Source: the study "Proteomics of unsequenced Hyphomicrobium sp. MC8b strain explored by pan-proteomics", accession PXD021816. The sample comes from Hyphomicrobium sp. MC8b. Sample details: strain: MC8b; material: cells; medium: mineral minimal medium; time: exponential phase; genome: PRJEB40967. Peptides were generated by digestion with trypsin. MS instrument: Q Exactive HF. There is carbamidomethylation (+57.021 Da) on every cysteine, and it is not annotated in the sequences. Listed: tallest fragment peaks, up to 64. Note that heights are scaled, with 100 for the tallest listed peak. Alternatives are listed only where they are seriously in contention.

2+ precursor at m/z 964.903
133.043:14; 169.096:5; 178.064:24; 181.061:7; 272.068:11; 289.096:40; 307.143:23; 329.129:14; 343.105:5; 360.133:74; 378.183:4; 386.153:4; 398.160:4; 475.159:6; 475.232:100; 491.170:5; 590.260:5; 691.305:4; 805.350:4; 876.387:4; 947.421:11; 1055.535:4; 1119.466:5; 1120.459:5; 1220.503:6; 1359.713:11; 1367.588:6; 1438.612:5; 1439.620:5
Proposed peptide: CQAMAFTGDAANTDPACK (99%)
Modified residues: only the fixed ones; Chemical formula: C77H121N23O29S3; Theoretical neutral mass: 1927.7863 Da; Protein match: PqqA peptide cyclase (pqqE, N0B324); Stretches of unproven order: C1-Q2, G8-D9, C17-K18
Assignments: 307.143 [y2], 378.183 [y3], 475.232 [y4], 590.260 [y5], 691.305 [y6], 805.350 [y7], 876.387 [y8], 947.421 [y9], 1119.466 [y11], 1220.503 [y12], 1367.588 [y13], 1438.612 [y14], 289.096 [b2], 360.133 [b3], 491.170 [b4], 272.068 [b2-NH3], 343.105 [b3-NH3], 133.043 [a1], 169.096 [PA internal], 329.129 [PAC internal], 1439.620 [y14 isotope]